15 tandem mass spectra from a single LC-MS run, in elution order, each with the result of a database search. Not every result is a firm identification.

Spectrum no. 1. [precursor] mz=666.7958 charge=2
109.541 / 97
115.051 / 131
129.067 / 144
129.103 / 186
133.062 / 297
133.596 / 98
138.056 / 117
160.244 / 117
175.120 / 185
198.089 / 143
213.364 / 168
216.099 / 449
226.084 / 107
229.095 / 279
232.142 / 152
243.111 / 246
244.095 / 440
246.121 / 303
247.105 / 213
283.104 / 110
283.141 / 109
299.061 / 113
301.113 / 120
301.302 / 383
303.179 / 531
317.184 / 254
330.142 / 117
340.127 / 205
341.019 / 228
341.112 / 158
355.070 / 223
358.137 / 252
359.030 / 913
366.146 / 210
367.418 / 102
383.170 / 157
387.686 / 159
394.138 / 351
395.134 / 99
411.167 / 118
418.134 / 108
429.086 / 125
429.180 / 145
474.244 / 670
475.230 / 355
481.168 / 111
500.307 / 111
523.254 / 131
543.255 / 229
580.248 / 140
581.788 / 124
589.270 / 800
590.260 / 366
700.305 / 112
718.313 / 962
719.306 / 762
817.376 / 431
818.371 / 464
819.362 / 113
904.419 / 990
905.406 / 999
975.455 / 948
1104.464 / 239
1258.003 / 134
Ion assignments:
115.051  b2
175.120  y1
229.095  b3
232.142  y2
243.111  int GNA
303.179  y3
330.142  a4
340.127  b4-H2O
341.112  b4-NH3
358.137  b4
411.167  b5-H2O
429.180  b5
474.244  y5
589.270  y6
700.305  y7-H2O
718.313  y7
817.376  y8
904.419  y9
975.455  y10
Likeliest peptide: GGNQ[Deamidated]ASVEN[Deamidated]GNAGR, tentative, 60%; GGNQ[Deamidated]ASVENGN[Deamidated]AGR, doubtful, 20%; GGN[Deamidated]QASVEN[Deamidated]GNAGR, doubtful, 10%
Too few site-determining ions to place the modification firmly.

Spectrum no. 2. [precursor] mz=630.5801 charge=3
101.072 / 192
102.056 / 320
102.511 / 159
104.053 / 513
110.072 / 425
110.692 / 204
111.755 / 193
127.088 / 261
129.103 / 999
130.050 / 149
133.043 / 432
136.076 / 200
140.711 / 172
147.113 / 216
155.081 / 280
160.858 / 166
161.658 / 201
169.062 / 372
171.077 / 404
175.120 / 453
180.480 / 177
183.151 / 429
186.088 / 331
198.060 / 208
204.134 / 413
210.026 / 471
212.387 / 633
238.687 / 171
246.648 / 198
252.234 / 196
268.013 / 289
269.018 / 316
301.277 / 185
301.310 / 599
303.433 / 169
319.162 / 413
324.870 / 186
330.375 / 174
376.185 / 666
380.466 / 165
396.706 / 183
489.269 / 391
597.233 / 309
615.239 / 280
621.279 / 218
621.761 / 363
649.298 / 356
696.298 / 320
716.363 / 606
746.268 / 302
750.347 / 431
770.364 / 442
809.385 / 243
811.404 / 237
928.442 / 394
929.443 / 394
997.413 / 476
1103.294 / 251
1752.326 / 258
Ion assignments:
101.072  a1
102.056  immonium E
104.053  immonium M
129.103  y1-H2O
133.043  immonium C(cam)
147.113  y1
169.062  b2-NH3
186.088  b2
204.134  y2
319.162  y3
376.185  y4
489.269  y5
597.233  b6-H2O
615.239  b6
649.298  y6
750.347  y7
997.413  y9
Likeliest peptide: QGEN[Deamidated]GQMM[Oxidation]SC[Carbamidomethyl]TC[Carbamidomethyl]LGN[Deamidated]GK, leaning, 75%; QGEN[Deamidated]GQM[Oxidation]MSC[Carbamidomethyl]TC[Carbamidomethyl]LGN[Deamidated]GK, doubtful, 15%
Too few site-determining ions to place the modification firmly.

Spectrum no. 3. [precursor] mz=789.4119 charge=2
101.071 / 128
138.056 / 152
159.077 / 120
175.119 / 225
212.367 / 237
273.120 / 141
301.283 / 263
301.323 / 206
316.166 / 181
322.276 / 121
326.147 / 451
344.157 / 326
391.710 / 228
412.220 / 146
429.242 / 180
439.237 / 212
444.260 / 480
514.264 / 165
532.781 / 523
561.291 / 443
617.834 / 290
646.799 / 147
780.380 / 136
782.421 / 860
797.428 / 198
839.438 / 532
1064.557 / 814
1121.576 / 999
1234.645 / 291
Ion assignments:
101.071  immonium Q
159.077  int SA
175.119  y1
273.120  b4
316.166  a5
326.147  b5-H2O
344.157  b5
439.237  b6-H2O
444.260  y4
514.264  b7
532.781  y11(2+)
561.291  y12(2+)
617.834  y13(2+)
782.421  y8
839.438  y9
1064.557  y11
1121.576  y12
1234.645  y13
Likeliest peptide: GSAGALGPQGPP[Oxidation]GAP[Oxidation]GVR, doubtful, 35%

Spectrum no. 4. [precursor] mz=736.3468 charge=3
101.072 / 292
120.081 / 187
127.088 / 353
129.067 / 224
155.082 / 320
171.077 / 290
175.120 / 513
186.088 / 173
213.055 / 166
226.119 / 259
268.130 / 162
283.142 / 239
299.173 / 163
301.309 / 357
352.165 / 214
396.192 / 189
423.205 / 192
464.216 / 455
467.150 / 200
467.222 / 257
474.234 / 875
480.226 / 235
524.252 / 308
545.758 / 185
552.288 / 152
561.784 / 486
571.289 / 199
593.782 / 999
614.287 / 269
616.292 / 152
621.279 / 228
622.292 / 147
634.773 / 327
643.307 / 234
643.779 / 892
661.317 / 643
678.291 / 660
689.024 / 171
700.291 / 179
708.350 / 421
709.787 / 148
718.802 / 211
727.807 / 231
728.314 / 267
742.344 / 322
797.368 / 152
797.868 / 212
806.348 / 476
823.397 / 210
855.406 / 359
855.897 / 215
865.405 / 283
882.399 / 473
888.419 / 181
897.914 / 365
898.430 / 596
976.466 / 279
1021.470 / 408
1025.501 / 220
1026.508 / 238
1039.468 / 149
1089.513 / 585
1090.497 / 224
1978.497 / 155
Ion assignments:
101.072  a2
129.067  b2
175.120  y1
226.119  int GPA
268.130  int GPP[Oxidation]
283.142  int QGP
299.173  int GLQ
352.165  b5-H2O
396.192  int QGPP[Oxidation]
423.205  b6-H2O
474.234  y4
480.226  b7-H2O
524.252  int PP[Oxidation]GAQG
561.784  y11-CH4SO(2+)
593.782  y11(2+)
621.279  y5
622.292  y12(2+)
678.291  y6
797.868  y16-H2O(2+)
806.348  y7
855.406  y17(2+)
976.466  y9
1021.470  b13
1025.501  y10-CH4SO
1026.508  y10-CH4SO 13C
1089.513  y10
Likeliest peptide: GASGPAGPP[Oxidation]GAQGPP[Oxidation]GLQGM[Oxidation]P[Oxidation]GER, doubtful, 35%

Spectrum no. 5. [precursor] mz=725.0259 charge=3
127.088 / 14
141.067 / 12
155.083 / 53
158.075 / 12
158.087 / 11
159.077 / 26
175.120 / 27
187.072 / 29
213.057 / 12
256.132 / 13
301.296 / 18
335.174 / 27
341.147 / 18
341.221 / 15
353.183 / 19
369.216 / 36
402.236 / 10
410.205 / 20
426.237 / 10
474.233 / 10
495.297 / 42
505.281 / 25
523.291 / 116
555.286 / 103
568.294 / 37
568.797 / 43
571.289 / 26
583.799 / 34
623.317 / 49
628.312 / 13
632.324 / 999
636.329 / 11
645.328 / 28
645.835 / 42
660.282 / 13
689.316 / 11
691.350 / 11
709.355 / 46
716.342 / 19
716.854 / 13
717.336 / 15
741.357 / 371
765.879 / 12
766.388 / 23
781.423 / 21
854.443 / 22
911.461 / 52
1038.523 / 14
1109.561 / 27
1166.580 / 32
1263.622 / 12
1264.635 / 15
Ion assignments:
159.077  a2
187.072  b2
402.236  y4
568.294  y13(2+)
568.797  y13(2+) 13C
636.329  y15-H2O(2+)
645.328  y15(2+)
645.835  y15(2+) 13C
709.355  y17(2+)
765.879  y18(2+)
781.423  y9
1038.523  y12
Likeliest peptide: GETGAVGAP[Oxidation]GAPGPP[Oxidation]GSPGPAGPTGK, doubtful, 35%

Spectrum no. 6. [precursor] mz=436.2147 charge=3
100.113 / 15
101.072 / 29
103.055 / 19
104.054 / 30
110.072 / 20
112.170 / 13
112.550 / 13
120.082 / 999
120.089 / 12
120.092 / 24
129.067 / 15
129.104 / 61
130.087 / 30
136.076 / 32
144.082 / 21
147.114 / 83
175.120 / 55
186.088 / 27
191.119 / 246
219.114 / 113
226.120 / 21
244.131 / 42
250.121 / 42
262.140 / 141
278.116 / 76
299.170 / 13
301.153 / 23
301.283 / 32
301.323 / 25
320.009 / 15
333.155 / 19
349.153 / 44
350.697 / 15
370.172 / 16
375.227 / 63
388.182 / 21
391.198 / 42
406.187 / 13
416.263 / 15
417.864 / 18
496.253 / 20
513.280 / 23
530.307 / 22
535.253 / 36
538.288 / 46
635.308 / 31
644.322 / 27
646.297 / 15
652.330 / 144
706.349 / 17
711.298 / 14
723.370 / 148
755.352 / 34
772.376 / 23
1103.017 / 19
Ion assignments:
101.072  immonium Q
104.054  immonium M
120.082  immonium F
175.120  y1
226.120  b2-H2O
244.131  b2
333.155  int GFQ
370.172  b4-H2O
388.182  b4
416.263  y3
496.253  y4-NH3
513.280  y4
535.253  b5
644.322  y5
755.352  y6-NH3
772.376  y6
Likeliest peptide: KDSGFQMN[Ammonia-loss]QLR, tentative, 50%; KDSGFQ[Ammonia-loss]MNQLR, doubtful, 25%
Too few site-determining ions to place the modification firmly.

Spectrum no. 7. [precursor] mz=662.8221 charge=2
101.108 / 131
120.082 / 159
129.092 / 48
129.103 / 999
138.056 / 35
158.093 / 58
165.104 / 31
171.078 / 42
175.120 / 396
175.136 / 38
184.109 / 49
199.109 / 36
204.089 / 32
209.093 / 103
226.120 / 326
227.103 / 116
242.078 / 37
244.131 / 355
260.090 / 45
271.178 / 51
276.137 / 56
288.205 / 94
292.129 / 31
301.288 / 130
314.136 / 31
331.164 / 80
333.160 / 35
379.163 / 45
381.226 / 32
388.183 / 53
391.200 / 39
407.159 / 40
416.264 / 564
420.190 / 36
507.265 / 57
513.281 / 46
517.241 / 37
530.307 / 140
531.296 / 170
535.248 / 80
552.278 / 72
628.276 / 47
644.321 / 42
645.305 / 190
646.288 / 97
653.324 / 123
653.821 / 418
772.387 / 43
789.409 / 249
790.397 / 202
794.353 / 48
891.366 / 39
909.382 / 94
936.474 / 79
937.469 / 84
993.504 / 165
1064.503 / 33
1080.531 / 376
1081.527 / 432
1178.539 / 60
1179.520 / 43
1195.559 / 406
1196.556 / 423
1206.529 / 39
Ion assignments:
101.108  a1
120.082  immonium F
158.093  y1-NH3
175.120  y1
226.120  b2-H2O
227.103  b2-NH3
242.078  int DSG-H2O
244.131  b2
260.090  int DSG
271.178  y2-NH3
276.137  int FQ
288.205  y2
292.129  int SGF
314.136  b3-NH3
331.164  b3
333.160  int GFQ
388.183  b4
407.159  int DSGF
416.264  y3
420.190  int SGFQ
513.281  y4-H2O
517.241  b5-H2O
531.296  y4
535.248  b5
645.305  b6-H2O
646.288  b6-NH3
653.821  prec-H2O(2+)
790.397  y6
794.353  b7
891.366  b8-H2O
909.382  b8
937.469  y7
1064.503  y9-NH3
1081.527  y9
1178.539  y10-H2O
1179.520  y10-NH3
1196.556  y10
Likeliest peptide: KDSGFQMN[Deamidated]QLR, leaning, 75%; KDSGFQMNQLR picked at isotope +1, doubtful, 20%
Deamidation and a 13C precursor both add about 1 Da.

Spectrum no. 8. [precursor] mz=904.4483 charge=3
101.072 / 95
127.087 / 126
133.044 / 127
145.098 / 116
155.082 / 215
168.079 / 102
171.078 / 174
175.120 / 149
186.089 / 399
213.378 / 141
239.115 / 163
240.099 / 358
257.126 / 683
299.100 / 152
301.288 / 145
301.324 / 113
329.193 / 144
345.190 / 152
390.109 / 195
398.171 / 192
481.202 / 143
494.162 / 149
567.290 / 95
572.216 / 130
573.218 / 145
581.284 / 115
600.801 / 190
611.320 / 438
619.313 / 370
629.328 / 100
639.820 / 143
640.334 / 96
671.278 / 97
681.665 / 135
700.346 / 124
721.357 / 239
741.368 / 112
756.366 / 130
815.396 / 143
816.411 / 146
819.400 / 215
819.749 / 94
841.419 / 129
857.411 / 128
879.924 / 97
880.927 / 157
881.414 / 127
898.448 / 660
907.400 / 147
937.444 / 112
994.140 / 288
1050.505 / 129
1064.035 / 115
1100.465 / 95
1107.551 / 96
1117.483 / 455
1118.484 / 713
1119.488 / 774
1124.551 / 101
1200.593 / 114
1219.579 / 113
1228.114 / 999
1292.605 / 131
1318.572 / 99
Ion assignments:
101.072  a1
168.079  b2-H2O
175.120  y1
186.089  b2
239.115  b3-H2O
240.099  b3-NH3
257.126  b3
345.190  y3
481.202  b6-NH3
619.313  y13(2+)
700.346  b16-H2O(2+)
756.366  y8
857.411  y9
898.448  prec-H2O(3+)
1064.035  y23(2+)
1107.551  y24(2+)
1219.579  y27-NH3(2+)
1228.114  y27(2+)
Likeliest peptide: QGAP[Oxidation]GASGDRGPPGPVGPP[Oxidation]GLTGPAGEP[Oxidation]GR, doubtful, 20%; QGAP[Oxidation]GASGDRGPP[Oxidation]GPVGPPGLTGPAGEP[Oxidation]GR, doubtful, 15%
Too few site-determining ions to place the modification firmly.

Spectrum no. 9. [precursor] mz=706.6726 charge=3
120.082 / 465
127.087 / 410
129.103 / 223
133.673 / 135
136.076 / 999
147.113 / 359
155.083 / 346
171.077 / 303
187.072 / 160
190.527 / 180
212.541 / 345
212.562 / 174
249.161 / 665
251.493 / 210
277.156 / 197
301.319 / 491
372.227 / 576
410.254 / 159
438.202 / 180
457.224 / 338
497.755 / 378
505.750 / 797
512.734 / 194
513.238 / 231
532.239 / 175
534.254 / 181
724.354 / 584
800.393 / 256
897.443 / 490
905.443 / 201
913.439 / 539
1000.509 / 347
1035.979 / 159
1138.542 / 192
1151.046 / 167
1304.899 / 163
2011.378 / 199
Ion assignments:
120.082  immonium F
129.103  y1-H2O
147.113  y1
187.072  b2
372.227  y4
438.202  b5
457.224  y10(2+)
505.750  y11(2+)
800.393  y9
913.439  y10
1138.542  y13
Likeliest peptide: GEPGPP[Oxidation]GPAGFAGPP[Oxidation]GADGQPGAK, doubtful, 25%; GEP[Oxidation]GPPGPAGFAGPP[Oxidation]GADGQPGAK, doubtful, 10%
Too few site-determining ions to place the modification firmly.

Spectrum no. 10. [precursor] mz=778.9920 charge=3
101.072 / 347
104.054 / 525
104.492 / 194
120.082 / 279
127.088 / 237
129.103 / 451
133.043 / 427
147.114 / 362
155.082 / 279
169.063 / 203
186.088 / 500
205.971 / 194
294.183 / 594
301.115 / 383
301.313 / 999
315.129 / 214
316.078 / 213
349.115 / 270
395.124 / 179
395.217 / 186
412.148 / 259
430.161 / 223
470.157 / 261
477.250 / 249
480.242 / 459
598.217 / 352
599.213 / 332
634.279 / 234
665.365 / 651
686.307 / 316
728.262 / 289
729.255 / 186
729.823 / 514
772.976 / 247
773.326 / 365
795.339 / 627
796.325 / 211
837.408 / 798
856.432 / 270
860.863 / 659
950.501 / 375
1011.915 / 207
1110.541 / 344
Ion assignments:
101.072  a1
104.054  immonium M
120.082  immonium F
129.103  y1-H2O
133.043  immonium C(cam)
147.114  y1
169.063  b2-NH3
186.088  b2
294.183  y2
301.115  int N[Deamidated]GQ
315.129  b3
412.148  b4-H2O
430.161  b4
470.157  b5-NH3
480.242  y4
598.217  b6-NH3
665.365  y6
686.307  y12(2+)
728.262  b7-H2O
729.255  b7-NH3
729.823  y13(2+)
772.976  prec-H2O(3+)
773.326  prec-NH3(3+)
795.339  y14(2+)
837.408  y8
860.863  y15(2+)
950.501  y9
1110.541  y10
Likeliest peptide: QGEN[Deamidated]GQMMSC[Carbamidomethyl]TC[Carbamidomethyl]LGN[Deamidated]GKGEFK, fairly confident, 95%

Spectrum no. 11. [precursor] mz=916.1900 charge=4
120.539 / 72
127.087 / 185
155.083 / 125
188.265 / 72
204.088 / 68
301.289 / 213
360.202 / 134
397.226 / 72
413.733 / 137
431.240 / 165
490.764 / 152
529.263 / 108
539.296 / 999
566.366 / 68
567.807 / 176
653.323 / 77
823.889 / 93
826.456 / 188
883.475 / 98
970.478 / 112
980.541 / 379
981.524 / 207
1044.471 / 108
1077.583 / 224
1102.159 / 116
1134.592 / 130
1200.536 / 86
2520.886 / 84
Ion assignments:
127.087  int PG-CO
155.083  int PG
360.202  y3
413.733  y8(2+)
431.240  y4
490.764  y10(2+)
539.296  y11(2+)
567.807  y12(2+)
653.323  b7
826.456  y8
883.475  y9
980.541  y10
1077.583  y11
1134.592  y12
Likeliest peptide: AGEPGLQGPAGPP[Oxidation]GEKGEPGDDGPSGAEGPPGPQGLAGQR, doubtful, 15%; AGEPGLQGPAGPPGEKGEP[Oxidation]GDDGPSGAEGPPGPQGLAGQR, doubtful, 15%
Too few site-determining ions to place the modification firmly.

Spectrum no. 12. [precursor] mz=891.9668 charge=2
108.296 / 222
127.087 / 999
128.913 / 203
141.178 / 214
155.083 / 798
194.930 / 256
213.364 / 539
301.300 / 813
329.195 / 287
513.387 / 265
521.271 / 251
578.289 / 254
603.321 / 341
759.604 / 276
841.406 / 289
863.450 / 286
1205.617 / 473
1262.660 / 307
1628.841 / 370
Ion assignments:
127.087  a2
155.083  b2
329.195  y3
521.271  b6
578.289  b7
603.321  y13(2+)
841.406  y9
863.450  y19(2+)
1205.617  y13
1262.660  y14
1628.841  y18
Likeliest peptide: GPP[Oxidation]GPVGPPGLTGPAGEPGR, doubtful, 35%

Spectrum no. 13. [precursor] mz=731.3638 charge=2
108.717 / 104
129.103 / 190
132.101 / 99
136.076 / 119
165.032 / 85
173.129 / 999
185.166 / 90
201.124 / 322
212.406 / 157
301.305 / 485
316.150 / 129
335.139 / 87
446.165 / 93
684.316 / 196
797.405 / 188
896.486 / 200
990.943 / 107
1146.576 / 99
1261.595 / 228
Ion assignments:
129.103  y1-H2O
136.076  immonium Y
173.129  a2
201.124  b2
316.150  b3
684.316  y6
797.405  y7
896.486  y8
1146.576  y10
1261.595  y11
Likeliest peptide: TVDSYVISYTGEK, fairly confident, 90%

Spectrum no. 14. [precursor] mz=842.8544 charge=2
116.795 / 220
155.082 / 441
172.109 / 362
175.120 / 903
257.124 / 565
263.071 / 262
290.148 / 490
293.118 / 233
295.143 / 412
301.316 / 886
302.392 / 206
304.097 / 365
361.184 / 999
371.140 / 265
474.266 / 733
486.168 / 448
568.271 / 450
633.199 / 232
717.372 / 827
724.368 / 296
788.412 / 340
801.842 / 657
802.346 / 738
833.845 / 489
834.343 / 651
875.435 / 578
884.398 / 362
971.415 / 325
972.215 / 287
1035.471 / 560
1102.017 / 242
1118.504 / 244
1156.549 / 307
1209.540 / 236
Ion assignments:
172.109  a2
175.120  y1
257.124  b3
263.071  int DM[Oxidation]
290.148  y2
304.097  int GMD
361.184  y3
371.140  b4-NH3
474.266  y4
486.168  b5-NH3
633.199  b6-NH3
717.372  y6
788.412  y7
833.845  prec-H2O(2+)
834.343  prec-NH3(2+)
875.435  y8
1035.471  y9
1118.504  y10-CH4SO
Likeliest peptide: QAGMDM[Oxidation]C[Carbamidomethyl]SAGWLADR, confident, 99%

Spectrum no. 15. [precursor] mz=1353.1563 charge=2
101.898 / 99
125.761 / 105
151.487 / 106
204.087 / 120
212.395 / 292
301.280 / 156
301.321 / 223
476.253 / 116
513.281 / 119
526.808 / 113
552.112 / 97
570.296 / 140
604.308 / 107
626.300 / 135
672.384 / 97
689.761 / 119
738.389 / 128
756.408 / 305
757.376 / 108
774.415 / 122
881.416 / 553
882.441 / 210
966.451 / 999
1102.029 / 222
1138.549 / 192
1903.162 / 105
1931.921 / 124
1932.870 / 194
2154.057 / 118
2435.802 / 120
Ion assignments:
476.253  b5
513.281  y5
570.296  y6
604.308  b6
738.389  y8
756.408  b8-H2O
757.376  b8-NH3
774.415  b8
881.416  y20(2+)
882.441  y10
966.451  y22(2+)
1138.549  y13
1931.921  y22
Likeliest peptide: GFTGLQGLP[Oxidation]GPP[Oxidation]GPSGDQGASGPAGPSGPR, doubtful, 35%

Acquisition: The sample was taken from Homo sapiens. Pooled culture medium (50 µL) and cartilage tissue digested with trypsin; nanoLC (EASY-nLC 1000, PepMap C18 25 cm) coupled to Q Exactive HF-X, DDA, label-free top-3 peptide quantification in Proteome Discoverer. Sample conditions: material: explant culture medium; clinical group: normal (Collins grade 0-1); treatment: no treatment; time: pooled medium days 3-21; medium: low-glucose phenol red-free DMEM. Proteins were proteolysed with trypsin. Fragment spectra were generated by HCD and measured on Q Exactive HF-X.